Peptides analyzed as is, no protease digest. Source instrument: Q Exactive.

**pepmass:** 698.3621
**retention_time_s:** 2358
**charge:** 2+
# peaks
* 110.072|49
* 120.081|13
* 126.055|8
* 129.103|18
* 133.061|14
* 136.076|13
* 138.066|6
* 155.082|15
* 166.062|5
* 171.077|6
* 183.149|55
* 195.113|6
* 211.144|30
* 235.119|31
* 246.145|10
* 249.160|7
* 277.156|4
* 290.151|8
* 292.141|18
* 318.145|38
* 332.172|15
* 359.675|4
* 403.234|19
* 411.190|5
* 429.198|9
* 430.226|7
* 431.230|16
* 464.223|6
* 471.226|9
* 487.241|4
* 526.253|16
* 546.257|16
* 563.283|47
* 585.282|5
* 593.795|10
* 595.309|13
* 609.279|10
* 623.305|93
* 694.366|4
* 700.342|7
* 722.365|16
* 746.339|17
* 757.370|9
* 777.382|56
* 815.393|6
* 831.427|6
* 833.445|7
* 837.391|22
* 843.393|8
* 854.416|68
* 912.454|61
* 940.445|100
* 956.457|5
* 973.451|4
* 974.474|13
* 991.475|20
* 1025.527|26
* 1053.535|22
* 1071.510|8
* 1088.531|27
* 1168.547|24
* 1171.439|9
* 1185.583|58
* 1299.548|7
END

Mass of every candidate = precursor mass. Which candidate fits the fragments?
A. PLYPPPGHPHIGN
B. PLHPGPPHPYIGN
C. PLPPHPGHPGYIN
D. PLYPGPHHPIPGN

C, namely PLPPHPGHPGYIN. Tally of matched b and y ions: 4 for A, 6 for B, 11 for C and 3 for D.

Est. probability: 0.99
Labelled peaks: 623.305 [internal PPHPGH], 854.416 [y8], 1185.583 [y11], 183.149 [a2], 110.072 [immonium H], 563.283 [y5], 318.145 [internal PGY], 211.144 [b2], 1088.531 [y10], 1168.547 [y11-NH3], 837.391 [y8-NH3], 991.475 [y9], 292.141 [internal HPG], 546.257 [y5-NH3], 526.253 [internal PHPGH], 431.230 [internal PGYI], 332.172 [internal PPH], 133.061 [y1], 136.076 [immonium Y], 609.279 [internal PGHPGY], 246.145 [y2], 757.370 [y7], 429.198 [internal HPGH], 1071.510 [y10-NH3], 833.445 [b8], 700.342 [y6]